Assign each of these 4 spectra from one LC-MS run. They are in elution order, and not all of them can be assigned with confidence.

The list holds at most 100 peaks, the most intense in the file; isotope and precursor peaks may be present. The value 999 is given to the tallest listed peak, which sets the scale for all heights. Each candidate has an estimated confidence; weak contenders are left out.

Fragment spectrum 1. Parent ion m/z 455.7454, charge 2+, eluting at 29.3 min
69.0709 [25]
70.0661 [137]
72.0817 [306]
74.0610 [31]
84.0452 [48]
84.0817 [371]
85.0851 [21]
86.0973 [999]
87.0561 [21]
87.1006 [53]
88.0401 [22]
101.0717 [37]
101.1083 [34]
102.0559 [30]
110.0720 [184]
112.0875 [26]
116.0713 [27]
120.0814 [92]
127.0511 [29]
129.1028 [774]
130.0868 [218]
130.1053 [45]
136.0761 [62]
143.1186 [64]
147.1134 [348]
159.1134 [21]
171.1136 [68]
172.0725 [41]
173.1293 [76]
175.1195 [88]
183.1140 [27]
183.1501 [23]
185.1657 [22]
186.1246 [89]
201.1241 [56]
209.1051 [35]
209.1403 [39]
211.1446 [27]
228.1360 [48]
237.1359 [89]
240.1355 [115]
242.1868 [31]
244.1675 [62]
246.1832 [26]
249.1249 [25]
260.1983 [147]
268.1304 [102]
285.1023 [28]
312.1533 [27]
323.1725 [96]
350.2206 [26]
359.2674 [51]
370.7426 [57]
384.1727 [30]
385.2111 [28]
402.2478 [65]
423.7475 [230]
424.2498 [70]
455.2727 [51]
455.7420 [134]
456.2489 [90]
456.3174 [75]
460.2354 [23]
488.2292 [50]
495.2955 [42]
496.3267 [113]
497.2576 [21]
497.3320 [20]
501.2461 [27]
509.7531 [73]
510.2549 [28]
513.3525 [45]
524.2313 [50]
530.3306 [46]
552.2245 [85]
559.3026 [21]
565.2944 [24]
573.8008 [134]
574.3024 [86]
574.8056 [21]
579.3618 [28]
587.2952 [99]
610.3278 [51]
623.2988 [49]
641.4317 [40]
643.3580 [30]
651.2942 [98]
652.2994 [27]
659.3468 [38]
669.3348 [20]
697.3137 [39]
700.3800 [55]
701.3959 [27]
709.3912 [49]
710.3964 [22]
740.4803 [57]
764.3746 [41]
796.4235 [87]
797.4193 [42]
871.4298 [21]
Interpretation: GN[Ammonia-loss]LM[Oxidation]HVLK
Reliability: 30%
Peak assignments: 72.0817 [imm(V)] | 84.0817 [imm(K-17)] | 85.0851 [imm(K-17) iso1] | 86.0973 [imm(L/I)] | 87.1006 [imm(L/I) iso1] | 101.1083 [imm(K)] | 110.0720 [imm(H)] | 127.0511 [a2] | 129.1028 [y1-18] | 130.0868 [y1-17] | 130.1053 [y1-18 iso1] | 147.1134 [y1] | 240.1355 [a3] | 242.1868 [y2-18] | 260.1983 [y2] | 268.1304 [b3] | 350.2206 [HVL internal] | 359.2674 [y3] | 384.1727 [M[Oxidation]HV internal] | 423.7475 [prec-64(2+)] | 424.2498 [prec-64(2+) iso1] | 488.2292 [b5-64] | 496.3267 [y4] | 497.2576 [LM[Oxidation]HV internal] | 497.3320 [y4 iso1] | 524.2313 [a5] | 552.2245 [b5] | 579.3618 [y5-64] | 587.2952 [b6-64] | 623.2988 [a6] | 643.3580 [y5] | 651.2942 [b6] | 652.2994 [b6 iso1] | 700.3800 [b7-64] | 764.3746 [b7]

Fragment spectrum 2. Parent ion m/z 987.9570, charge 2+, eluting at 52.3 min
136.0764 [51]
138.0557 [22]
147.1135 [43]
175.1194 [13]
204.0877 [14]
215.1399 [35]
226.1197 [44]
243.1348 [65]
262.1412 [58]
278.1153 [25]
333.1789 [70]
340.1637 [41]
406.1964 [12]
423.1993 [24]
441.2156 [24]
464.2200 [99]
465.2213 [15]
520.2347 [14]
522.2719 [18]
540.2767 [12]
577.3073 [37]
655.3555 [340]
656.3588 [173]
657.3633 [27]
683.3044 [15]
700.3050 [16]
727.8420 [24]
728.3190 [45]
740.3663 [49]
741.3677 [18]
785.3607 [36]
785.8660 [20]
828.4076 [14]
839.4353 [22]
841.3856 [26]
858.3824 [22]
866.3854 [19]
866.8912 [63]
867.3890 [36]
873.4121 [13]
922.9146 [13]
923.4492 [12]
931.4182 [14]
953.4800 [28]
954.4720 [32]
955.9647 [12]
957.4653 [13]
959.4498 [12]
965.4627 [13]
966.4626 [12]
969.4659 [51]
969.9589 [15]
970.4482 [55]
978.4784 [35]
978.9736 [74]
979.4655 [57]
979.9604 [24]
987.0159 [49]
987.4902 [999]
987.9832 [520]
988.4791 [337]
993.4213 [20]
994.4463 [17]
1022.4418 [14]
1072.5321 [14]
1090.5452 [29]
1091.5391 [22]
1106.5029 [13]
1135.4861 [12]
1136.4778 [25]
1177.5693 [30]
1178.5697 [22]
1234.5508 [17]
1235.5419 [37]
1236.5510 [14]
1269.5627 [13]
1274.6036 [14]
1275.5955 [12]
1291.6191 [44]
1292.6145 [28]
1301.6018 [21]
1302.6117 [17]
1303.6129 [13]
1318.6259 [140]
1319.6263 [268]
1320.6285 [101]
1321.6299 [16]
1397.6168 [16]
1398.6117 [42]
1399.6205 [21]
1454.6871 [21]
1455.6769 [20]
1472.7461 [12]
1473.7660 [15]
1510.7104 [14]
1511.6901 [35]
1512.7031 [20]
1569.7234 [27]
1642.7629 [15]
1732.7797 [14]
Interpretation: LEYN[Deamidated]YNSHNVYIMADK
Reliability: 99%
From protein: Green fluorescent protein (GFP, P42212)
Peak assignments: 136.0764 [imm(Y)] | 147.1135 [y1] | 215.1399 [a2] | 243.1348 [b2] | 262.1412 [y2] | 333.1789 [y3] | 406.1964 [b3] | 464.2200 [y4] | 465.2213 [y4 iso1] | 577.3073 [y5] | 727.8420 [y12(2+)] | 740.3663 [y6] | 741.3677 [y6 iso1] | 785.3607 [y13(2+)] | 785.8660 [y13(2+) iso1] | 839.4353 [y7] | 858.3824 [y14-17(2+)] | 866.8912 [y14(2+)] | 867.3890 [y14(2+) iso1] | 922.9146 [y15-17(2+)] | 931.4182 [y15(2+)] | 953.4800 [y8] | 1022.4418 [b8] | 1072.5321 [y9-18] | 1090.5452 [y9] | 1091.5391 [y9 iso1] | 1136.4778 [b9] | 1177.5693 [y10] | 1178.5697 [y10 iso1] | 1235.5419 [b10] | 1236.5510 [b10 iso1] | 1274.6036 [y11-17] | 1291.6191 [y11] | 1292.6145 [y11 iso1] | 1398.6117 [b11] | 1399.6205 [b11 iso1] | 1454.6871 [y12] | 1511.6901 [b12] | 1512.7031 [b12 iso1] | 1569.7234 [y13] | 1732.7797 [y14]

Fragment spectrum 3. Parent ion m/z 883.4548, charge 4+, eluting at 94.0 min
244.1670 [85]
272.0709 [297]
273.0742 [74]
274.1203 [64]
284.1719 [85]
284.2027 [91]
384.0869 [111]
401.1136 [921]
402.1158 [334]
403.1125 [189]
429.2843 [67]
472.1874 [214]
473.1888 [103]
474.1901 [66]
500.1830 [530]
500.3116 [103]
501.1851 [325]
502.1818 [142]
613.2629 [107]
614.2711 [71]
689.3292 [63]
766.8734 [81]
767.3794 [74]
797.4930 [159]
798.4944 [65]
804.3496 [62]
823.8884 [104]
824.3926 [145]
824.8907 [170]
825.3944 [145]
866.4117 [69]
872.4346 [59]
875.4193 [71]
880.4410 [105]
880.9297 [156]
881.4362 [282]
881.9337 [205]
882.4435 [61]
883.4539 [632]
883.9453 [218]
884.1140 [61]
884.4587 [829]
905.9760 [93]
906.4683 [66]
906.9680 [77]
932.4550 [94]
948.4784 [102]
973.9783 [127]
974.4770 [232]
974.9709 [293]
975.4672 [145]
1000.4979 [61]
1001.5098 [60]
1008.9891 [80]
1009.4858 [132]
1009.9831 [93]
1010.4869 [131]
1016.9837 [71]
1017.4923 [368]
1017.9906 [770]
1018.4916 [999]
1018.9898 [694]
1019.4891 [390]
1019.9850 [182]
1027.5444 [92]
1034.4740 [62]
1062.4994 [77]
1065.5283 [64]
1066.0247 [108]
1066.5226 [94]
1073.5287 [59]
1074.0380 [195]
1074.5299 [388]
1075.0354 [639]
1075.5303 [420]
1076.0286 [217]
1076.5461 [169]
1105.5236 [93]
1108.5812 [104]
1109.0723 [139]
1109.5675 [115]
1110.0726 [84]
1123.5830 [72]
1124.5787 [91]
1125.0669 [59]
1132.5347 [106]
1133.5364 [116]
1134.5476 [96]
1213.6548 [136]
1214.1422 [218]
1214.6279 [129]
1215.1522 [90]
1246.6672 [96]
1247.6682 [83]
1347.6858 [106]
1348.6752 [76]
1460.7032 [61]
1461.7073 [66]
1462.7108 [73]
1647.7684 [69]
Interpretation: GIIYGTDGQEAPIYELTSQFTGLKC[Trioxidation]PSLAGKPK
Reliability: 40%
Peak assignments: 244.1670 [y2] | 284.2027 [b3] | 429.2843 [y4] | 500.3116 [y5] | 797.4930 [y8] | 798.4944 [y8 iso1] | 883.4539 [prec(4+)] | 905.9760 [y17(2+)] | 948.4784 [y9] | 1034.4740 [b10] | 1105.5236 [b11] | 1108.5812 [y20(2+)] | 1213.6548 [y22(2+)] | 1246.6672 [y12] | 1247.6682 [y12 iso1] | 1460.7032 [b14-18] | 1461.7073 [b14-17] | 1462.7108 [b14-17 iso1]

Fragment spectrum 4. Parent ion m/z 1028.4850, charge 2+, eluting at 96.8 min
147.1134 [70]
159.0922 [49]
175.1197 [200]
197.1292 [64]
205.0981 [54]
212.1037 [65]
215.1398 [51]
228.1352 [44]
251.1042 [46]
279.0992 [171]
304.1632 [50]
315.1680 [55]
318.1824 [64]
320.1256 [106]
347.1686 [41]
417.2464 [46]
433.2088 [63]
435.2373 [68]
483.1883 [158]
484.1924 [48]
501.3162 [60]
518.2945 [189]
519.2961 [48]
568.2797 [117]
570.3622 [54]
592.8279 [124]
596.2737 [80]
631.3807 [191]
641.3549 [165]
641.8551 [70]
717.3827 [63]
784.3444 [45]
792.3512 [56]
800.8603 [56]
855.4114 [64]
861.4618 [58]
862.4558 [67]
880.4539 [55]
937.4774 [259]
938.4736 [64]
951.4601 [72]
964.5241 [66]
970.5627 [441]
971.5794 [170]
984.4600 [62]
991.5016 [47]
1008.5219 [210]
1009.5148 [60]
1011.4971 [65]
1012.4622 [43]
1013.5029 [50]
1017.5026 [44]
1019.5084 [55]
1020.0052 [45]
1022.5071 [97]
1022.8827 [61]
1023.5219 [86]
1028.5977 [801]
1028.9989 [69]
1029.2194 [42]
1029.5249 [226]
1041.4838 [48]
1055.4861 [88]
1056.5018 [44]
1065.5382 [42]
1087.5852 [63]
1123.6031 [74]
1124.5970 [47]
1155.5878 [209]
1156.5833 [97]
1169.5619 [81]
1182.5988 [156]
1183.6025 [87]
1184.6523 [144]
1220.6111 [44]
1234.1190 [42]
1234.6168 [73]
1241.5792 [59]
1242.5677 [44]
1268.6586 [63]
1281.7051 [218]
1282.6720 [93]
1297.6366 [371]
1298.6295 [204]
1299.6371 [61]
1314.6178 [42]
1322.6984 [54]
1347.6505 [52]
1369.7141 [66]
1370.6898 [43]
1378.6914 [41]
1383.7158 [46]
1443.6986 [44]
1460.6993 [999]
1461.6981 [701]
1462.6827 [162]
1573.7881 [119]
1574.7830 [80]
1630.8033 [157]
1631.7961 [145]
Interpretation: YDFGIYDD[Dehydrated]DPEIITLER
Reliability: 45%
Close rivals: YDFGIYDDD[Dehydrated]PEIITLER 40%
From protein: DnaJ homolog subfamily C member 10 (DNAJC10, Q8IXB1)
Peak assignments for the first candidate: 175.1197 [y1] | 251.1042 [a2] | 279.0992 [b2] | 304.1632 [y2] | 318.1824 [FGI internal] | 320.1256 [DFG internal] | 417.2464 [y3] | 433.2088 [DFGI internal] | 483.1883 [b4] | 484.1924 [b4 iso1] | 518.2945 [y4] | 519.2961 [y4 iso1] | 568.2797 [a5] | 596.2737 [b5] | 631.3807 [y5] | 970.5627 [y8] | 1182.5988 [y10] | 1183.6025 [y10 iso1] | 1297.6366 [y11] | 1298.6295 [y11 iso1] | 1299.6371 [y11 iso2] | 1460.6993 [y12] | 1461.6981 [y12 iso1] | 1573.7881 [y13] | 1574.7830 [y13 iso1] | 1630.8033 [y14] | 1631.7961 [y14 iso1]

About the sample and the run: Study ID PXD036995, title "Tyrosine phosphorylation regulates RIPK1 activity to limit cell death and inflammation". The sample is from Homo sapiens. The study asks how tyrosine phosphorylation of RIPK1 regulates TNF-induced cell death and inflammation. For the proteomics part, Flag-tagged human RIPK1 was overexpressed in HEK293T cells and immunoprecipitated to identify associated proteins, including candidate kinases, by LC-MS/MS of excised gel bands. Anti-Flag immunoprecipitation of overexpressed Flag-RIPK1 from HEK293T cells, SDS-PAGE, gel band excision, reduction/alkylation, in-gel trypsin digestion; nanoLC (EASY-nLC 1000, C18, 60 min) on Orbitrap Fusion, data-dependent acquisition. Sample details: strain: HEK293T; material: cells; genotype: overexpression of Flag-tagged human RIPK1; treatment: anti-Flag pull-down of Flag-RIPK1; extract: anti-Flag immunoprecipitate, in-gel tryptic digest. Proteins were subjected to digestion with trypsin. How were the spectra acquired? On Orbitrap Fusion, using HCD.